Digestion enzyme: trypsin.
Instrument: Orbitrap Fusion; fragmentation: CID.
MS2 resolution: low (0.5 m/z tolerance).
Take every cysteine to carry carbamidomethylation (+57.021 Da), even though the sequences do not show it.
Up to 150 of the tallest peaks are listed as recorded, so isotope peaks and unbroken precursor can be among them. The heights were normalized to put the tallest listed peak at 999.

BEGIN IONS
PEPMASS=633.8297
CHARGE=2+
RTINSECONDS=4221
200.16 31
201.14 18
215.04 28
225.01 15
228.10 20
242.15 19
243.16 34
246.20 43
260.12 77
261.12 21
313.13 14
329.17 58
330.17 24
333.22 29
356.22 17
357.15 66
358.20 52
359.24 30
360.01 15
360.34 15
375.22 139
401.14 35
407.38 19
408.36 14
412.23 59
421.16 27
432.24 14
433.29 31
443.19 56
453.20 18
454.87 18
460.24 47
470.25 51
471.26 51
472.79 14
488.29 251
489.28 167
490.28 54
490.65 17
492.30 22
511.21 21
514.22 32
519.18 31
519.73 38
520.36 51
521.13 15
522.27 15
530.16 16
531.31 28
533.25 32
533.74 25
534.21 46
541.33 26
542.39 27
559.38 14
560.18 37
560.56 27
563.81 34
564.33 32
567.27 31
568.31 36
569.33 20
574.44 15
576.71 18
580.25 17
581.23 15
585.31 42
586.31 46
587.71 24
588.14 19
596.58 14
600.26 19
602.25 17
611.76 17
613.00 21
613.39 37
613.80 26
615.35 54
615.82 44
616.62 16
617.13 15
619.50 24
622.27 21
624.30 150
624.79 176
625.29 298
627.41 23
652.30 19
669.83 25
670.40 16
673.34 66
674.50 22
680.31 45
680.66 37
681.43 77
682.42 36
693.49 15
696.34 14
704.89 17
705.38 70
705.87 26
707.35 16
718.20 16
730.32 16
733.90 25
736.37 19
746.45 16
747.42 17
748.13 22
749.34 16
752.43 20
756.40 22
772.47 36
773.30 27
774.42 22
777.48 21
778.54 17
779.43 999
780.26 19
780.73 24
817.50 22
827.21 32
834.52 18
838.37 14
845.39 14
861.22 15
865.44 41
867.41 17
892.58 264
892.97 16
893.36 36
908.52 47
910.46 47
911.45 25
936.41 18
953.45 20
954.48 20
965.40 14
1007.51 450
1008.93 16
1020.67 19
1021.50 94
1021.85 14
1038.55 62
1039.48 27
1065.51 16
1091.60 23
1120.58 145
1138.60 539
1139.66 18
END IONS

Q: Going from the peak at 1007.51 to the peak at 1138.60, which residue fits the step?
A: Gap: 131.09 | Match: methionine (M) | Residue mass: 131.04

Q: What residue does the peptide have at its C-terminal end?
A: K, lysine.

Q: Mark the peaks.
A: 246.20 (y(2) +VK); 779.43 (y(6)); 892.58 (y(7) +I); 1007.51 (y(8) +D); 1138.60 (y(9) +M); 260.12 (b(2) +KM); 375.22 (b(3) +D); 488.29 (b(4) +I); 585.31 (b(5) +P); 908.52 (b(7) +YC); 1021.50 (b(8) +I); 1120.58 (b(9) +V); 243.16 (b(2)-NH3); 357.15 (b(3)-H2O); 470.25 (b(4)-H2O); 471.26 (b(4)-NH3); 567.27 (b(5)-H2O); 568.31 (b(5)-NH3); 460.24 (a(4)); 624.79 (prec-H2O^2+); 780.26 (y(6) iso1); 1139.66 (y(9) iso1)

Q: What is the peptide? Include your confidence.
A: KMDIPYCIVK (prob. 0.99)